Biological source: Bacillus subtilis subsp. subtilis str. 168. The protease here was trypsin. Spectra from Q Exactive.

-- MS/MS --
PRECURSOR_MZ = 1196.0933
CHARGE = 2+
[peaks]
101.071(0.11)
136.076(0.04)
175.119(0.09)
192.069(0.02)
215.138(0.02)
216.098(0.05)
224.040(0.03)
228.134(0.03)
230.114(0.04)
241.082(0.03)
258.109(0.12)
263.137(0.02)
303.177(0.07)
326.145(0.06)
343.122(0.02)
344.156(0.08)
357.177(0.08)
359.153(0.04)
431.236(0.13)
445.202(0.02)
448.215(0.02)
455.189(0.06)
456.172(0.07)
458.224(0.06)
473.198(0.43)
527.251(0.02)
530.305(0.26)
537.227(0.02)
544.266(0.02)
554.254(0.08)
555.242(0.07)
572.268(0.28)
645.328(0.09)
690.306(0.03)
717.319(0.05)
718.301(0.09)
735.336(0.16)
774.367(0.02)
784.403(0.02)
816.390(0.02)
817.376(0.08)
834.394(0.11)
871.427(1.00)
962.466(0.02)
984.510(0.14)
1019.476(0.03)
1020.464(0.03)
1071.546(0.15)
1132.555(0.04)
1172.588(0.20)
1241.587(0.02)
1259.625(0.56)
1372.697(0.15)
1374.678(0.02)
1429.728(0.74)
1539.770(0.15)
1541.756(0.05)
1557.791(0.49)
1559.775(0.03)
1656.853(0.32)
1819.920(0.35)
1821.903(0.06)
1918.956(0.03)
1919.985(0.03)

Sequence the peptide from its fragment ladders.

The precursor at m/z 1196.0933 with charge 2+ has a neutral mass of 2390.172 Da.

Here is the y series, read from the C-terminus and starting from water plus a proton (19.018):
y1 175.119: +156.101 = R
y2 303.177: +128.058 = Q
y3 431.236: +128.059 = Q
y4 530.305: +99.069 = V
y5 645.328: +115.023 = D
y6 774.367: +129.039 = E
y7 871.427: +97.060 = P
y8 984.510: +113.083 = L/I
y9 1071.546: +87.036 = S
y10 1172.588: +101.042 = T
y11 1259.625: +87.037 = S
y12 1372.697: +113.072 = L/I
y13 1429.728: +57.031 = G
y14 1557.791: +128.063 = Q
y15 1656.853: +99.062 = V
y16 1819.920: +163.067 = Y
Step from the last y ion to MH+: 571.26 = a gap of unknown composition

b series, read from the N-terminus, starting from a proton (1.007):
b2 216.098: +215.091 = tentatively N + T, or Q + S, order unknown
b3 344.156: +128.058 = Q
b4 473.198: +129.042 = E
b5 572.268: +99.070 = V
b6 735.336: +163.068 = Y
b7 834.394: +99.058 = V
b8 962.466: +128.072 = Q
b9 1019.476: +57.010 = G
b10 1132.555: +113.079 = L/I

Reading, N- to C-terminus: [gap 215.091]QEVYVQGLSTSLPEDVQQR (unresolved stretches are given as masses). Mass does not tell L from I, so L stands for either.

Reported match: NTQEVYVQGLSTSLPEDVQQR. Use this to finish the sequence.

215.091 = NT (calculated 215.091)
Calculated mass 2390.171 Da; observed 2390.172 Da.

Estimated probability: 0.99
Fragment annotation: y7 at 871.427, y13 at 1429.728, y11 at 1259.625, y14 at 1557.791, b4 at 473.198, y16 at 1819.920, y15 at 1656.853, b5 at 572.268, y4 at 530.305, y10 at 1172.588, b6 at 735.336, y14-18 at 1539.770, y12 at 1372.697, y9 at 1071.546, y8 at 984.510, y3 at 431.236, int(QE) at 258.109, b7 at 834.394, immonium Q at 101.071, y5 at 645.328, y1 at 175.119, b6-17 at 718.301, b5-18 at 554.254, int(QEV) at 357.177, b7-17 at 817.376, b3 at 344.156, y2 at 303.177, b4-17 at 456.172, b5-17 at 555.242, b3-18 at 326.145, int(TQEV) at 458.224, b4-18 at 455.189, b2 at 216.098, b6-18 at 717.319, int(TQ) at 230.114, b10 at 1132.555, immonium Y at 136.076, int(TQE) at 359.153, b9 at 1019.476, int(VQ) at 228.134, b8 at 962.466, b7-18 at 816.390, int(VY) at 263.137, a4 at 445.202, y6 at 774.367